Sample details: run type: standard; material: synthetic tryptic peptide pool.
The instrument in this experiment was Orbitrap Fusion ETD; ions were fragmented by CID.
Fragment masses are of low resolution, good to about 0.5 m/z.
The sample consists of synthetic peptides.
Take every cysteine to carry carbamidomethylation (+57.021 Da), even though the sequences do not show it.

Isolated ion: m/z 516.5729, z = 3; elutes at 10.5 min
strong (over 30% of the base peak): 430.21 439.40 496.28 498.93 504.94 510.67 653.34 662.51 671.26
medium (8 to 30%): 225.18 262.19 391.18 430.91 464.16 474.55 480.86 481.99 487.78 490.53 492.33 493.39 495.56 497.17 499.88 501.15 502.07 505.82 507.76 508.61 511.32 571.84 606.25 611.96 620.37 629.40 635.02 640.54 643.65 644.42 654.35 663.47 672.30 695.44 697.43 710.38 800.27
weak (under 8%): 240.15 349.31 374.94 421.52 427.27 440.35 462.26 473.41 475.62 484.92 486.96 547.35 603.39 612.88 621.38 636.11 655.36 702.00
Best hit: SHTETDEKQTESR [secure]
Mods: none | Formula: C60H98N20O28 | Calculated monoisotopic mass: 1546.6859 Da | Mass error: +7.1 ppm | Matched intensity: 43% | Precursor neutral mass: 1546.697 Da | Order not fixed by the main ion series: S1-H2, T5-D6, S12-R13
Fragment matches: 262.19 -> y2+; 391.18 -> y3+; 492.33 -> y4+; 620.37 -> y5+; 374.94 -> y6++; 439.40 -> y7++; 547.35 -> y9++; 611.96 -> y10++; 662.51 -> y11++; 225.18 -> b2+; 671.26 -> b6+; 800.27 -> b7+; 635.02 -> b11-H2O++; 427.27 -> a4+; 653.34 -> b6-H2O+ or y11-H2O++; 510.67 -> prec-H2O+++; 621.38 -> y5+ 13C; 672.30 -> b6+ 13C